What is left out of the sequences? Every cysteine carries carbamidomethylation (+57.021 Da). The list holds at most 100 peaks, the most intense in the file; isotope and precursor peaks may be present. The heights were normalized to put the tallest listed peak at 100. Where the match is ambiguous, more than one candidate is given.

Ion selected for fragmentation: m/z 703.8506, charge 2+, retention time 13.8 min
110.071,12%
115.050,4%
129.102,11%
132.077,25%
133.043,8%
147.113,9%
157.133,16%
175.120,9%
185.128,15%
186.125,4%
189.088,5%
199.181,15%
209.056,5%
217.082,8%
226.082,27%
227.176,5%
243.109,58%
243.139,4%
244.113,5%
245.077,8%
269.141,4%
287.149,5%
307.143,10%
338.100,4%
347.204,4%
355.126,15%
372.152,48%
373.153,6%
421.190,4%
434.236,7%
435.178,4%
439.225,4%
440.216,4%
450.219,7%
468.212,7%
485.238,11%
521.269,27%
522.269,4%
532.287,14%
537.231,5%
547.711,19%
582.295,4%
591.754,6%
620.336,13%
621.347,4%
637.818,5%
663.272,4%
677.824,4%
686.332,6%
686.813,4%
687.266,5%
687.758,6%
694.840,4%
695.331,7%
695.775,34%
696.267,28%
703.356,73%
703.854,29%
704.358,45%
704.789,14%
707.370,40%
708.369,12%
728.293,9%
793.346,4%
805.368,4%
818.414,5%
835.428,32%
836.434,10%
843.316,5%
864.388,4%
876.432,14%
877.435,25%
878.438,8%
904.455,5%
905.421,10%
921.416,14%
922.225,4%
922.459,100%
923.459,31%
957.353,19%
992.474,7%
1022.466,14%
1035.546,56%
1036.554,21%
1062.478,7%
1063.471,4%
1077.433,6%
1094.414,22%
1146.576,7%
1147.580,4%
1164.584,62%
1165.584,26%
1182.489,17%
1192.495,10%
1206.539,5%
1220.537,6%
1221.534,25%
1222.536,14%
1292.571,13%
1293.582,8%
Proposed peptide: NQELSQSVSSTAR
How sure: 99%
Molecular formula: C55H95N19O24
Calculated mass: 1405.6797 Da
Error: +4.9 ppm
Bonds covered: 10 of 12
Peak assignments: 175.120 y1 | 189.088 int(ST) | 226.082 b2-NH3 | 243.109 b2 | 244.113 b2 isotope | 347.204 y3 | 355.126 b3-NH3 | 372.152 b3 | 373.153 b3 isotope | 434.236 y4 | 468.212 b4-NH3 | 485.238 b4 | 521.269 y5 | 522.269 y5 isotope | 620.336 y6 | 637.818 y12-H2O++ | 694.840 p-H2O++ | 695.331 p-NH3++ | 707.370 y7 | 708.369 y7 isotope | 835.428 y8 | 836.434 y8 isotope | 904.455 y9-H2O | 922.459 y9 | 923.459 y9 isotope | 1035.546 y10 | 1036.554 y10 isotope | 1146.576 y11-H2O | 1147.580 y11-H2O isotope | 1164.584 y11 | 1165.584 y11 isotope

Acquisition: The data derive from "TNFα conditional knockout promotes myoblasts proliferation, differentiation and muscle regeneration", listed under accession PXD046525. Sample from Mus musculus. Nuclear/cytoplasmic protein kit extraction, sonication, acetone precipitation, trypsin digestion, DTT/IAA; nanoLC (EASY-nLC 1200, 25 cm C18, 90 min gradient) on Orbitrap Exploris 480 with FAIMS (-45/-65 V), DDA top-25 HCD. Protease for the digest: trypsin. The instrument was Orbitrap Exploris 480, and the fragmentation method was HCD.